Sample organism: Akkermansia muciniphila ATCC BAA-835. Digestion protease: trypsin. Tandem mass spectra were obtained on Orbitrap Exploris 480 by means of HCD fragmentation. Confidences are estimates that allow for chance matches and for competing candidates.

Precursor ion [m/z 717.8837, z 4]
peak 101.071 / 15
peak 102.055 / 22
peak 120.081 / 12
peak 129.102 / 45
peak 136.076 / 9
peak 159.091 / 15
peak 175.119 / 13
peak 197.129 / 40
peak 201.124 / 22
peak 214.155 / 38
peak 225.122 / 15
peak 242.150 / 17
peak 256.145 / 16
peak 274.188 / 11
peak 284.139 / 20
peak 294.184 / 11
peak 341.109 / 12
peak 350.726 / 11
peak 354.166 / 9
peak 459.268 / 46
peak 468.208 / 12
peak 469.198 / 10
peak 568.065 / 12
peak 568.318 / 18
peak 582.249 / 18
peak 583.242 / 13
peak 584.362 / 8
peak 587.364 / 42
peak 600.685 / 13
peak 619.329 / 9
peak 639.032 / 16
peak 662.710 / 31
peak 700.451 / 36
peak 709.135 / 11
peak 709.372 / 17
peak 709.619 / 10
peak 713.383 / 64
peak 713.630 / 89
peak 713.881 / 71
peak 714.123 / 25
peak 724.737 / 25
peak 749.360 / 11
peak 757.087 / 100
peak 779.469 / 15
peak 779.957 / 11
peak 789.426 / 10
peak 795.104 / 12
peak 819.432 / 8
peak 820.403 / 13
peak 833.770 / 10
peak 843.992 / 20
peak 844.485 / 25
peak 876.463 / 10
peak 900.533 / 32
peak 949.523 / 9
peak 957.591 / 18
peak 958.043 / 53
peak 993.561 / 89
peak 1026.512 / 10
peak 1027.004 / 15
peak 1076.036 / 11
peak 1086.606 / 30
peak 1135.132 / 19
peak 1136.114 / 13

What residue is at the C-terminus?
Arginine, symbol R.

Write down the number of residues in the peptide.
The peptide is 25 residues long.

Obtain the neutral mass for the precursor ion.
Computed: 2867.506 Da. Method: (m/z − 1.00728) × 4.

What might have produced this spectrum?
QLEDNPWADIESRFPIGTVIKGQVR - confident

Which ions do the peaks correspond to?
a1 at 101.071, Imm-E at 102.055, Imm-F at 120.081, Imm-W at 159.091, y1 at 175.119, int. TV at 201.124, a2 at 214.155, b2-NH3 at 225.122, b2 at 242.150, int. PW-CO at 256.145, y2 at 274.188, int. PW at 284.139, y5²⁺ at 294.184, y6²⁺ at 350.726, b3-NH3 at 354.166, y4 at 459.268, b4-H2O at 468.208, b4-NH3 at 469.198, b5-H2O at 582.249, b5-NH3 at 583.242, y11²⁺ at 584.362, y5 at 587.364, y16³⁺ at 600.685, y17³⁺ at 639.032, y18³⁺ at 662.710, y6 at 700.451, p-H2O⁴⁺ at 713.383, p-NH3⁴⁺ at 713.630, p-NH3⁴⁺ isotope at 713.881, y19³⁺ at 724.737, y20³⁺ at 757.087, y14²⁺ at 779.469, y21³⁺ at 795.104, y15²⁺ at 843.992, y23³⁺ at 876.463, y16²⁺ at 900.533, y17-NH3²⁺ at 949.523, y9 at 957.591, y17²⁺ at 958.043, y18²⁺ at 993.561, b18-H2O²⁺ at 1026.512, b18-NH3²⁺ at 1027.004, b19-H2O²⁺ at 1076.036, y19²⁺ at 1086.606, y20²⁺ at 1135.132

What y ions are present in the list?
y1, y2, y4, y5, y6, y9, y11, y14, y15, y16, y17, y18, y19, y20, y21 and y23.